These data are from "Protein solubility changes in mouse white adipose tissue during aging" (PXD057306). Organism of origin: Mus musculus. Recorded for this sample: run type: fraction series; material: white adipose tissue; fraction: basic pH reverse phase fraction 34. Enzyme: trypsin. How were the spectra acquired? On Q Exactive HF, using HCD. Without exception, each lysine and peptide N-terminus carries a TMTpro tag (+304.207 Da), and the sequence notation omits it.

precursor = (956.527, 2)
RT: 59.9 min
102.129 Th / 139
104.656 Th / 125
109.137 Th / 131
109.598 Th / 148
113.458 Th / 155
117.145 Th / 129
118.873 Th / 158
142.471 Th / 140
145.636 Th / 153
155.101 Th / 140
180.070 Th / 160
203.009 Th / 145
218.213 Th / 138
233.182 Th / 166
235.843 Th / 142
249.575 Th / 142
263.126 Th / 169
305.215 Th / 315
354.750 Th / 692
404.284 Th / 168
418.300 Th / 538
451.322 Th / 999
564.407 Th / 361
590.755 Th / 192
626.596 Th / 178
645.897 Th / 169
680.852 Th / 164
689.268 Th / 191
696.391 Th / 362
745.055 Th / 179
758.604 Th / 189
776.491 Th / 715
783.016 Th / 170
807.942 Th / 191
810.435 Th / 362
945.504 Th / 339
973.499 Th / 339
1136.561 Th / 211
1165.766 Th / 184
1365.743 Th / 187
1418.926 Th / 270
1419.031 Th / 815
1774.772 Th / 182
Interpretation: IYDNYYPDLK (confident)
Mods: only the fixed ones | Formula: C78[13C]14H136N14[15N]4O25 | Theoretical neutral mass: 1911.0275 Da | Bond coverage: 7 of 9 | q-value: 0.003 | Source protein: Coxsackievirus and adenovirus receptor homolog (Cxadr, P97792) | Measured neutral mass: 1911.039 Da | Stretches of unproven order: Y2-D3, P7-D8
Assignments: 451.32 [y1] | 564.41 [y2] | 776.49 [y4] | 418.30 [b1] | 696.39 [b3] | 810.44 [b4] | 973.50 [b5] | 1136.56 [b6] | 945.50 [a5] | 305.22 [cleaved tag]